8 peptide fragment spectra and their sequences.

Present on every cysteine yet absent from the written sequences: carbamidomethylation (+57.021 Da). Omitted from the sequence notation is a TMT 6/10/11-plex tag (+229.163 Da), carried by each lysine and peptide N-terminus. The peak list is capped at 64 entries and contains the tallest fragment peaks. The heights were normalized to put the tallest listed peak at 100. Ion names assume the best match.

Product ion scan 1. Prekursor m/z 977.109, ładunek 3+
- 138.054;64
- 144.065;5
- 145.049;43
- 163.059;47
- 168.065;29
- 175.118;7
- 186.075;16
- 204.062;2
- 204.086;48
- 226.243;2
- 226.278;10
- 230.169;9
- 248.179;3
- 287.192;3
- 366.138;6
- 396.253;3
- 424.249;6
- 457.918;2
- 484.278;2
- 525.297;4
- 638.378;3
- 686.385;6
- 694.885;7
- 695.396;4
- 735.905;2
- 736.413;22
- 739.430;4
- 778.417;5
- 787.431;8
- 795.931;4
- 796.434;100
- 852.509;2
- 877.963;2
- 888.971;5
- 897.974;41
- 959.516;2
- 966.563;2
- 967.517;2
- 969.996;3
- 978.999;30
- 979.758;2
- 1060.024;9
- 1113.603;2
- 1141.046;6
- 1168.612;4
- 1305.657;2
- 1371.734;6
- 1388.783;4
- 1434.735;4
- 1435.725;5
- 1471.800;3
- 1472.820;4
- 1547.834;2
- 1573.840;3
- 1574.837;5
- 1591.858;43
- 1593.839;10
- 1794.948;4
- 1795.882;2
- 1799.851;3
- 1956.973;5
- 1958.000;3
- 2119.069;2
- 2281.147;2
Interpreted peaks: 175.118 = y1 +R, 287.192 = b1 +G, 424.249 = b2 +H, 525.297 = b3 +T, 638.378 = b4 +L, 739.430 = b5 +T, 852.509 = b6 +L, 966.563 = b7 +N, 396.253 = a2, 138.054 = HexNAc fragment, 144.065 = HexNAc fragment, 168.065 = HexNAc-2H2O, 186.075 = HexNAc-H2O, 204.086 = HexNAc, 366.138 = HexHexNAc, 694.885 = Y0^2, 796.434 = Y1^2, 897.974 = Y2^2, 978.999 = Y3^2, 1060.024 = Y4^2, 1141.046 = Y5^2, 1388.783 = Y0, 1591.858 = Y1, 1794.948 = Y2, 1956.973 = Y3, 2119.069 = Y4, 230.169 = whole tag
Ranked matches: {"GHTLTLN(HexNAc2Hex7)FTR": 0.90}
Chemical formula: C117[13C]4H198N19[15N]O62
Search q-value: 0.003
Protein match: Lysosome-associated membrane glycoprotein 1 (LAMP1, P11279)
Protein positions: 97-106

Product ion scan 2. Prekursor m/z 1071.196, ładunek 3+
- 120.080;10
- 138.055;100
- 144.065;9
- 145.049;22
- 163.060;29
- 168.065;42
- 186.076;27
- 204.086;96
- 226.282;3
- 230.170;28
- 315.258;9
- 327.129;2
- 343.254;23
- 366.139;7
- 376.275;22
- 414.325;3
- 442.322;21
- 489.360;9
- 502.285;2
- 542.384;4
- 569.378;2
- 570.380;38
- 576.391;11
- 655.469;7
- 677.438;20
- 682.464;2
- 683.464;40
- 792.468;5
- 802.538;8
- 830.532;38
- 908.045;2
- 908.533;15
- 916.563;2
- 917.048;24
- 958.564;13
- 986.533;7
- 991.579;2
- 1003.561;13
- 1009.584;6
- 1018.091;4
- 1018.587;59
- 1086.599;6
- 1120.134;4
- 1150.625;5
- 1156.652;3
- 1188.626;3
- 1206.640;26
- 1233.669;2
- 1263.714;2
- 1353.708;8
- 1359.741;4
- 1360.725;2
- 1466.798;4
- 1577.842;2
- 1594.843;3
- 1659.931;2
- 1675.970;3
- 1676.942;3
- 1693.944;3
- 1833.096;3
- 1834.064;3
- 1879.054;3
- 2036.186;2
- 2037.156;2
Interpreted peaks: 376.275 = y1 +K, 489.360 = y2 +L, 576.391 = y3 +S, 677.438 = y4 +T, 792.468 = y5 +D, 1003.561 = y7 +PN, 502.285 = y7^2, 1150.625 = y8 +F, 1263.714 = y9 +L, 343.254 = b1 +L, 442.322 = b2 +V, 570.380 = b3 +Q, 683.464 = b4 +L, 830.532 = b5 +F, 1156.652 = b8 +PND, 986.533 = y7-NH3, 315.258 = a1, 414.325 = a2, 542.384 = a3, 655.469 = a4, 802.538 = a5, 138.055 = HexNAc fragment, 144.065 = HexNAc fragment, 168.065 = HexNAc-2H2O, 186.076 = HexNAc-H2O, 204.086 = HexNAc, 366.139 = HexHexNAc, 917.048 = Y0^2, 1018.587 = Y1^2, 1120.134 = Y2^2, 1833.096 = Y0, 327.129 = internal-PND, 120.080 = imm F, 230.170 = whole tag
Ranked matches: {"LVQLFPN(HexNAc2Hex6)DTSLK": 0.90}
Chemical formula: C131[13C]8H229N19[15N]2O63
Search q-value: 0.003
Protein match: Aspartyl/asparaginyl beta-hydroxylase (ASPH, Q12797)
Protein positions: 446-457

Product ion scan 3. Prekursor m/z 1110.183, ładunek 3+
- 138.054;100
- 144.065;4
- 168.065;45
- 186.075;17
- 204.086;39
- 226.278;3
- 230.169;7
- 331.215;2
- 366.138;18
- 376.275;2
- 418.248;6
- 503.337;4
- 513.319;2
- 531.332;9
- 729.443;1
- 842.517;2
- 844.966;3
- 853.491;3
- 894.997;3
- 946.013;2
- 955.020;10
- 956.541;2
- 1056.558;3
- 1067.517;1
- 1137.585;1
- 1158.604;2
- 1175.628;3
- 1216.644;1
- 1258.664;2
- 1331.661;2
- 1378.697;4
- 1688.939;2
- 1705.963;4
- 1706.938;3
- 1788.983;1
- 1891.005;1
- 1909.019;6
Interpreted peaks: 376.275 = y1 +K, 1175.628 = y8, 331.215 = b1 +T, 418.248 = b2 +S, 531.332 = b3 +I, 842.517 = b6 +PTI, 1216.644 = b9 +NME, 1158.604 = y8-NH3, 513.319 = b3-H2O, 503.337 = a3, 138.054 = HexNAc fragment, 144.065 = HexNAc fragment, 168.065 = HexNAc-2H2O, 186.075 = HexNAc-H2O, 204.086 = HexNAc, 366.138 = HexHexNAc, 955.020 = Y1^2, 1056.558 = Y2^2, 1137.585 = Y3^2, 1705.963 = Y0, 1909.019 = Y1, 230.169 = whole tag
Ranked matches: {"TSIPTINMEN(HexNAc4Hex5)K": 0.90}
Chemical formula: C130[13C]8H232N20[15N]2O68S
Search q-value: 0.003
Protein match: Integrin alpha-3 (ITGA3, P26006)
Protein positions: 960-970

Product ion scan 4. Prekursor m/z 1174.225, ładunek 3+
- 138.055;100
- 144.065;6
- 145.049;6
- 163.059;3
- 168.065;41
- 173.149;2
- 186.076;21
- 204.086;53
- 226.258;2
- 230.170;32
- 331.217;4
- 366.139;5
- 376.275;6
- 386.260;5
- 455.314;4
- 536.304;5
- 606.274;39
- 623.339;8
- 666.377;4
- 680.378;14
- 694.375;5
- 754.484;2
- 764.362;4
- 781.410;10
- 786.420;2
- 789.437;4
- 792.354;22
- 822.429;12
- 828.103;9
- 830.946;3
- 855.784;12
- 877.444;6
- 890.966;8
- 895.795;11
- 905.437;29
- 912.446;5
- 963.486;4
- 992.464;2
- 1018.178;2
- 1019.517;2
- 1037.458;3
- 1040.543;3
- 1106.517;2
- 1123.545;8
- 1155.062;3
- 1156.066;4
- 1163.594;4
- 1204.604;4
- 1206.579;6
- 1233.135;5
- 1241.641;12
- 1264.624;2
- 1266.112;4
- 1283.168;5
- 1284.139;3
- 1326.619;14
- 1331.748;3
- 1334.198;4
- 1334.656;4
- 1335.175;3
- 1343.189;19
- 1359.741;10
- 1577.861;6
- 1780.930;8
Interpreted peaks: 376.275 = y1 +K, 536.304 = y2 +C, 623.339 = y3 +S, 694.375 = y4 +A, 781.410 = y5 +S, 912.446 = y6 +M, 1123.545 = y8 +PN, 1577.861 = y10 +PK, 789.437 = y10^2, 331.217 = b1 +T, 606.274 = b3 +CD, 792.354 = b4 +W, 905.437 = b5 +L, 1359.741 = b7 +PK, 680.378 = b7^2, 1106.517 = y8-NH3, 764.362 = a4, 877.444 = a5, 1331.748 = a7, 138.055 = HexNAc fragment, 144.065 = HexNAc fragment, 168.065 = HexNAc-2H2O, 186.076 = HexNAc-H2O, 204.086 = HexNAc, 366.139 = HexHexNAc, 828.103 = Y0^3, 895.795 = Y1^3, 963.486 = Y2^3, 1241.641 = Y0^2, 1343.189 = Y1^2, 455.314 = internal-PK, 754.484 = internal-WLPK, 230.170 = whole tag
Ranked matches: {"TCDWLPKPNMSASCK, glycosylated (about 1038 Da of glycan, composition uncertain)": 0.90}

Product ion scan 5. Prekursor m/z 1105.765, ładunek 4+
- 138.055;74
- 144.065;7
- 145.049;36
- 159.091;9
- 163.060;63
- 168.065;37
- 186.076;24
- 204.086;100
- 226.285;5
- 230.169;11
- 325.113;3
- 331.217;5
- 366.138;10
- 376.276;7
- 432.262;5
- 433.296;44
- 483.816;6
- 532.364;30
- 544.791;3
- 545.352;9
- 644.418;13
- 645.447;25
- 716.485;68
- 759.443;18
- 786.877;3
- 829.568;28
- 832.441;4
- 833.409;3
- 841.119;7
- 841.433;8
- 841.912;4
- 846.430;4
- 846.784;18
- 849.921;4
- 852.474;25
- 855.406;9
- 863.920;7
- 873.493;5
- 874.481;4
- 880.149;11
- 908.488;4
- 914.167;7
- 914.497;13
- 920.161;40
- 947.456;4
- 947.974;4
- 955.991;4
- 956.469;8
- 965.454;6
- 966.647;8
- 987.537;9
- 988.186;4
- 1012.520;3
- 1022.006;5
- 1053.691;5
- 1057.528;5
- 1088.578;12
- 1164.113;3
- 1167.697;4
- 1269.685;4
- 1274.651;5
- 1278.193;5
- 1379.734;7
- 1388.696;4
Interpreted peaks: 376.276 = y1 +K, 433.296 = y2 +G, 532.364 = y3 +V, 645.447 = y4 +L, 716.485 = y5 +A, 829.568 = y6 +I, 483.816 = y7^2 +H, 1167.697 = y9 +NS, 331.217 = b1 +T, 432.262 = b2 +T, 545.352 = b3 +L, 644.418 = b4 +V, 759.443 = b5 +D, 873.493 = b6 +N, 987.537 = b7 +N, 1088.578 = b8 +T, 1274.651 = b9 +W, 1388.696 = b10 +N, 863.920 = b13^2 +NSH, 955.991 = b15^2 +IA, 1012.520 = b16^2 +L, 947.974 = y15-NH3^2, 855.406 = b13-NH3^2, 947.456 = b15-NH3^2, 138.055 = HexNAc fragment, 144.065 = HexNAc fragment, 168.065 = HexNAc-2H2O, 186.076 = HexNAc-H2O, 204.086 = HexNAc, 366.138 = HexHexNAc, 852.474 = Y0^3, 920.161 = Y1^3, 1278.193 = Y0^2, 1379.734 = Y1^2, 159.091 = imm W, 230.169 = whole tag
Ranked matches: {"TTLVDNNTWNNSHIALVGK + an N-glycan of composition HexNAc2Hex9 (+1864.634 Da) (site open)": 0.90}

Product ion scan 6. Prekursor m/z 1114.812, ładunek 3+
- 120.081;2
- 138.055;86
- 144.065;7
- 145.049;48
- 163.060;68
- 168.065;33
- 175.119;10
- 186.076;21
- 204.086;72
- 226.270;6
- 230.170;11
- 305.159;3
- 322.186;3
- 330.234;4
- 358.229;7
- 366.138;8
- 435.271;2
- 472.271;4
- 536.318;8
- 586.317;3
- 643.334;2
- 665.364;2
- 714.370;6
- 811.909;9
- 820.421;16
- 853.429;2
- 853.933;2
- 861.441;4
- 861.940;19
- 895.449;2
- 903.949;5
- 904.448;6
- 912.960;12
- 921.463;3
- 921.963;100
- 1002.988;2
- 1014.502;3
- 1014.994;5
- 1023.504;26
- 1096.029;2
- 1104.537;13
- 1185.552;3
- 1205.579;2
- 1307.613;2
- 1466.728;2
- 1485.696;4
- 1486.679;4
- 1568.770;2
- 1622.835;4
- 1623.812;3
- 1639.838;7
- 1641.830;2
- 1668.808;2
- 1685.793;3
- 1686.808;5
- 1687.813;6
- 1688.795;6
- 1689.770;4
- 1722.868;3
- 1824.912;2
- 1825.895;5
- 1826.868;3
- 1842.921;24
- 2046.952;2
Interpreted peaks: 175.119 = y1 +R, 322.186 = y2 +F, 435.271 = y3 +L, 536.318 = y4 +T, 665.364 = y5 +E, 358.229 = b1 +Q, 472.271 = b2 +N, 586.317 = b3 +N, 643.334 = b4 +G, 714.370 = b5 +A, 861.441 = b6 +F, 1104.537 = b8 +NE, 1205.579 = b9 +T, 305.159 = y2-NH3, 330.234 = a1, 138.055 = HexNAc fragment, 144.065 = HexNAc fragment, 168.065 = HexNAc-2H2O, 186.076 = HexNAc-H2O, 204.086 = HexNAc, 366.138 = HexHexNAc, 820.421 = Y0^2, 921.963 = Y1^2, 1023.504 = Y2^2, 1185.552 = Y4^2, 1639.838 = Y0, 1842.921 = Y1, 120.081 = imm F, 230.170 = whole tag
Ranked matches: {"QNNGAFN(HexNAc2Hex8)ETLFR": 0.90}
Chemical formula: C133[13C]4H217N22[15N]O72
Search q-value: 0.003
Protein match: Transferrin receptor protein 1 (TFRC, P02786)
Protein positions: 721-732

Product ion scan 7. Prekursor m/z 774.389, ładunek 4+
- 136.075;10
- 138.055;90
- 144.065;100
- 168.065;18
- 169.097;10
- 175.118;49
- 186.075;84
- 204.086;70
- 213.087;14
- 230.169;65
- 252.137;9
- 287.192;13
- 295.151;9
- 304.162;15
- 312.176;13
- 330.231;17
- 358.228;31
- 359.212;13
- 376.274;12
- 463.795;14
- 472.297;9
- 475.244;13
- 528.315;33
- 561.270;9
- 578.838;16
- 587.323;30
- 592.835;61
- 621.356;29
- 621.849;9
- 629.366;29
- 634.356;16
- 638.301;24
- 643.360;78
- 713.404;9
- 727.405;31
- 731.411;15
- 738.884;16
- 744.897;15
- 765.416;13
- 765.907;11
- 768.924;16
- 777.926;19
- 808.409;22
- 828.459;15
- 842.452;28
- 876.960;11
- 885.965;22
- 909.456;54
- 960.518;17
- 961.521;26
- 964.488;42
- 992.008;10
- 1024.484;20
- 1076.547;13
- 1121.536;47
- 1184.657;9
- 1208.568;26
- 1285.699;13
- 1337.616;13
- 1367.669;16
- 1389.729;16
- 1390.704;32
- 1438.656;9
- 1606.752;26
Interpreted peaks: 175.118 = y1 +R, 312.176 = y2 +H, 475.244 = y3 +Y, 638.301 = y4 +Y, 808.409 = y6 +GL, 909.456 = y7 +T, 1024.484 = y8 +D, 1121.536 = y9 +P, 561.270 = y9^2, 1208.568 = y10 +S, 1337.616 = y11 +E, 1438.656 = y12 +T, 1606.752 = y14 +PA, 287.192 = b1 +G, 358.228 = b2 +A, 463.795 = b5^2 +PNK, 528.315 = b6^2 +E, 1184.657 = b7 +E, 592.835 = b7^2, 1285.699 = b8 +T, 643.360 = b8^2, 727.405 = b10^2 +PA, 777.926 = b11^2 +T, 842.452 = b12^2 +E, 885.965 = b13^2 +S, 992.008 = b15^2 +PD, 295.151 = y2-NH3, 634.356 = b8-H2O^2, 768.924 = b11-H2O^2, 876.960 = b13-H2O^2, 330.231 = a2, 138.055 = HexNAc fragment, 144.065 = HexNAc fragment, 168.065 = HexNAc-2H2O, 186.075 = HexNAc-H2O, 204.086 = HexNAc, 964.488 = Y0^3, 169.097 = internal-AP, 213.087 = internal-PD, 136.075 = imm Y, 230.169 = whole tag
Ranked matches: {"GAPNKEETPATESPDTGLYYHR and O-linked sugar of composition HexNAc1 (+203.079 Da), position not fixed by the fragments": 0.90}

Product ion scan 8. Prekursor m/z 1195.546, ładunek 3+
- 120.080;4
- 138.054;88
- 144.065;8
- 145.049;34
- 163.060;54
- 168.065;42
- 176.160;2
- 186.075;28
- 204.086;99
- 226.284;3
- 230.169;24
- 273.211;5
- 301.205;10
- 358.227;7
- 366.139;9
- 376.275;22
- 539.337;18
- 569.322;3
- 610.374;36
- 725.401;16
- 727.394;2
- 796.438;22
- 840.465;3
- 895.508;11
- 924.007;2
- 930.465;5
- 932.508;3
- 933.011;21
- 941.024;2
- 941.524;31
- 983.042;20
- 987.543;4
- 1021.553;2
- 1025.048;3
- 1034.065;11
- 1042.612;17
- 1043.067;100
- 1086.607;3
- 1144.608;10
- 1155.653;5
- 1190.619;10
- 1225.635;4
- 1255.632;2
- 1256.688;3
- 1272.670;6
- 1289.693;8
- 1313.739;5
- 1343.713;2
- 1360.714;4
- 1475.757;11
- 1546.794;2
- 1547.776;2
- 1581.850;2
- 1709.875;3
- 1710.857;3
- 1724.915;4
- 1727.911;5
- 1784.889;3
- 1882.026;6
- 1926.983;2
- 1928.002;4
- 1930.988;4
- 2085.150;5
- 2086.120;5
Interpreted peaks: 376.275 = y1 +K, 539.337 = y2 +Y, 610.374 = y3 +A, 725.401 = y4 +D, 796.438 = y5 +A, 895.508 = y6 +V, 1155.653 = y8 +LF, 1256.688 = y9 +T, 1313.739 = y10 +G, 1581.850 = y13 +GPN, 301.205 = b1 +A, 358.227 = b2 +G, 569.322 = b4 +PN, 727.394 = b6 +GT, 840.465 = b7 +L, 987.543 = b8 +F, 1086.607 = b9 +V, 1272.670 = b11 +AD, 1343.713 = b12 +A, 1255.632 = b11-NH3, 273.211 = a1, 138.054 = HexNAc fragment, 144.065 = HexNAc fragment, 168.065 = HexNAc-2H2O, 186.075 = HexNAc-H2O, 204.086 = HexNAc, 366.139 = HexHexNAc, 941.524 = Y0^2, 1043.067 = Y1^2, 1144.608 = Y2^2, 1225.635 = Y3^2, 1882.026 = Y0, 2085.150 = Y1, 120.080 = imm F, 230.169 = whole tag
Ranked matches: {"AGPN(HexNAc2Hex8)GTLFVADAYK": 0.90}
Chemical formula: C145[13C]8H244N20[15N]2O74
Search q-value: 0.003
Protein match: Adipocyte plasma membrane-associated protein (APMAP, Q9HDC9)
Protein positions: 157-170

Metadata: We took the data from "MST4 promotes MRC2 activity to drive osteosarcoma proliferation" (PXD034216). Sampled organism(s): Homo sapiens. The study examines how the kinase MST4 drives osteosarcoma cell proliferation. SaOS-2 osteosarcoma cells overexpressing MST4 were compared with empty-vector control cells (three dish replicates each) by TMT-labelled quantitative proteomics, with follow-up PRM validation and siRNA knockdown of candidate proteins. Experimental condition: strain: SaOS-2; material: osteosarcoma cells; tmt mix: MST4 overexpression and empty vector control, three replicates each. Digestion was done with trypsin. Acquisition details: instrument Orbitrap Fusion, fragmentation HCD.